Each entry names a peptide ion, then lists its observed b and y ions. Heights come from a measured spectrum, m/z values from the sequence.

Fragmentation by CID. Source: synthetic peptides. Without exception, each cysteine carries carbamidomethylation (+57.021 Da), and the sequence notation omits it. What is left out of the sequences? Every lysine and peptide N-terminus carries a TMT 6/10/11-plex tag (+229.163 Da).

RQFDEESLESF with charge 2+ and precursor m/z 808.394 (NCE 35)
253.118 2 y2
386.271 3 b1
453.238 7 b5^2
514.330 3 b2
517.759 10 b6^2
561.275 18 b7^2
582.277 1 y5
617.817 24 b8^2
661.398 12 b3
682.338 100 b9^2
711.320 7 y6
725.854 62 b10^2
776.425 53 b4
840.362 2 y7
905.468 5 b5
1034.510 6 b6
1121.542 4 b7
1234.627 6 b8
1363.669 6 b9

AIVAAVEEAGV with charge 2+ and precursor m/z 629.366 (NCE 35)
246.145 10 y3
375.187 5 y4
414.291 5 b2
504.230 33 y5
513.360 14 b3
584.397 14 b4
603.298 10 y6
655.434 24 b5
745.373 10 y8
754.502 100 b6
883.545 24 b7
1012.588 24 b8

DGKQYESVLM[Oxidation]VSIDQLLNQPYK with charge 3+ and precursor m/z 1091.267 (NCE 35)
345.197 4 b1
376.276 23 y1
444.271 1 b4^2
539.339 5 y2
590.324 12 b6^2
616.864 3 y8^2
633.840 14 b7^2
636.392 81 y3
683.374 9 b8^2
730.919 3 y10^2
739.916 17 b9^2
759.477 4 b3
764.450 14 y4
774.435 1 y11^2
813.434 33 b10^2
862.968 27 b11^2
878.493 53 y5
887.535 3 b4
897.487 13 y13^2
906.484 21 b12^2
954.029 26 y14^2
963.026 8 b13^2
991.577 31 y6
1003.563 6 y15^2
1020.540 41 b14^2
1047.079 21 y16^2
1050.598 17 b5
1104.661 9 y7
1111.601 1 y17^2
1141.111 74 b16^2
1179.641 5 b6
1193.132 3 y18^2
1197.653 64 b17^2
1232.720 14 y8
1254.675 50 b18^2
1257.162 10 y19^2
1318.704 100 b19^2
1347.747 22 y9
1365.741 5 b8
1367.230 6 b20^2
1435.791 8 y20^2
1448.762 26 b21^2
1460.831 9 y10
1464.301 17 y21^2
1478.826 12 b9
1547.863 10 y11
1625.861 4 b10
1646.932 5 y12
1724.929 3 b11
1793.967 4 y13
1907.051 1 y14
1925.045 1 b13

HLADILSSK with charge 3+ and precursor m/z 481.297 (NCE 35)
275.674 4 y3^2
276.179 3 b3^2
332.216 8 y4^2
333.692 23 b4^2
367.229 2 b1
376.276 69 y1
390.234 82 b5^2
446.271 100 y6^2
463.308 53 y2
490.292 36 b7^2
533.808 10 b8^2
550.340 98 y3
551.350 28 b3
663.424 14 y4
666.377 17 b4
779.461 23 b5
892.545 3 b6

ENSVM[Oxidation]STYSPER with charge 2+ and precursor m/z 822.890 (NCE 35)
304.162 1 y2
359.213 70 b1
376.682 6 y6^2
401.214 49 y3
473.256 43 b2
488.246 42 y4
543.250 2 y9^2
560.288 63 b3
651.310 38 y5
659.356 100 b4
752.357 37 y6
806.392 24 b5
839.389 68 y7
893.424 15 b6
986.425 34 y8
994.471 25 b7
1085.493 19 y9
1157.535 42 b8
1172.525 30 y10
1244.567 69 b9
1286.568 51 y11
1470.662 61 b11

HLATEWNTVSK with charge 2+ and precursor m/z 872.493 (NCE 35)
367.229 66 b1
376.276 87 y1
463.308 65 y2
480.313 64 b2
482.277 1 y6^2
484.264 6 b6^2
541.285 2 b7^2
551.350 61 b3
562.376 16 y3
591.809 2 b8^2
597.322 2 y8^2
641.343 2 b9^2
652.398 28 b4
663.424 33 y4
689.382 2 y10^2
777.467 48 y5
781.441 56 b5
963.546 85 y6
967.520 22 b6
1081.563 22 b7
1092.589 33 y7
1182.610 7 b8
1193.636 71 y8
1264.673 100 y9
1281.679 15 b9
1368.711 51 b10
1377.758 79 y10

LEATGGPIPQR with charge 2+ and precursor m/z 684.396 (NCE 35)
343.254 26 b1
400.230 31 y3
472.297 60 b2
513.314 1 y4
543.334 23 b3
610.367 13 y5
644.382 20 b4
667.389 19 y6
701.403 11 b5
724.410 27 y7
758.425 30 b6
825.458 33 y8
855.477 14 b7
896.495 64 y9
968.561 100 b8
1025.537 60 y10
1193.673 18 b10

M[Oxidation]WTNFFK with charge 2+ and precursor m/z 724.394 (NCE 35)
376.276 86 y1
377.206 45 b1
392.731 2 y4^2
443.255 2 y5^2
523.344 66 y2
536.295 13 y6^2
563.285 37 b2
664.333 34 b3
670.413 100 y3
778.376 17 b4
784.456 69 y4
885.503 75 y5
925.444 26 b5
1071.583 89 y6
1072.512 68 b6

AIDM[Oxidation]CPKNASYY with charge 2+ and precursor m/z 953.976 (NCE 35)
301.207 11 b1
414.291 15 b2
432.177 1 y3
529.318 100 b3
645.851 9 b7^2
702.873 14 b8^2
738.391 24 b9^2
781.907 41 b10^2
803.876 3 y11^2
836.384 17 b5
863.439 53 b11^2
933.437 1 b6
974.514 2 y6
1071.567 40 y7
1231.598 2 y8
1290.695 2 b7
1378.633 56 y9
1475.775 10 b9
1493.660 13 y10
1606.744 6 y11

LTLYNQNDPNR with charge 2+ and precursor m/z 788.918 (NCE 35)
343.254 5 b1
386.215 67 y3
444.302 6 b2
501.242 1 y4
557.386 14 b3
615.284 1 y5
720.449 9 b4
743.343 4 y6
834.492 5 b5
857.386 5 y7
962.551 5 b6
1020.449 8 y8
1076.594 3 b7
1133.533 4 y9
1191.621 100 b8
1234.581 11 y10
1402.716 2 b10

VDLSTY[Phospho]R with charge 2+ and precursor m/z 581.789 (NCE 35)
175.119 4 y1
329.239 13 b1
418.149 3 y2
444.266 95 b2
519.196 6 y3
557.350 21 b3
606.228 14 y4
644.382 15 b4
719.312 100 y5
745.429 15 b5
834.339 26 y6
988.459 10 b6

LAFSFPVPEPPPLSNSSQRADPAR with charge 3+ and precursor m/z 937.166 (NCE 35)
343.254 43 b1
414.291 5 b2
561.360 7 b3
648.392 9 b4
699.858 1 y13^2
748.384 1 y14^2
795.460 22 b5
796.911 62 y15^2
892.513 3 b6
900.465 1 y8
909.958 14 y17^2
991.581 16 b7
1008.019 22 y19^2
1081.553 2 y20^2
1125.069 9 y21^2
1141.113 2 b19^2
1176.631 2 b20^2
1198.603 10 y22^2
1217.677 40 b9
1234.145 100 b21^2
1318.190 3 b23^2

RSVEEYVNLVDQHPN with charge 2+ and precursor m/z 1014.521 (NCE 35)
572.372 2 b3
603.819 1 b8^2
610.258 1 y5
664.318 1 y11^2
701.414 2 b4
709.896 1 b10^2
728.839 53 y12^2
767.409 11 b11^2
778.373 2 y13^2
821.889 2 y14^2
822.410 2 y7
830.457 2 b5
831.438 6 b12^2
899.968 100 b13^2
936.453 3 y8
948.494 24 b14^2
993.520 3 b6
1092.589 2 b7
1198.585 1 y10
1206.632 1 b8
1319.716 2 b9
1418.784 3 b10
1456.670 1 y12
1533.811 13 b11
1642.771 1 y14
1661.870 3 b12
1798.929 1 b13

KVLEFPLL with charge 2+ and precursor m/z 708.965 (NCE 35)
245.186 2 y2
342.239 18 y3
464.815 58 b4^2
489.307 11 y4
538.349 80 b5^2
586.876 37 b6^2
587.428 33 b1
618.350 3 y5
643.418 100 b7^2
686.497 9 b2
799.581 8 b3
830.502 1 y7
928.623 31 b4
1075.692 47 b5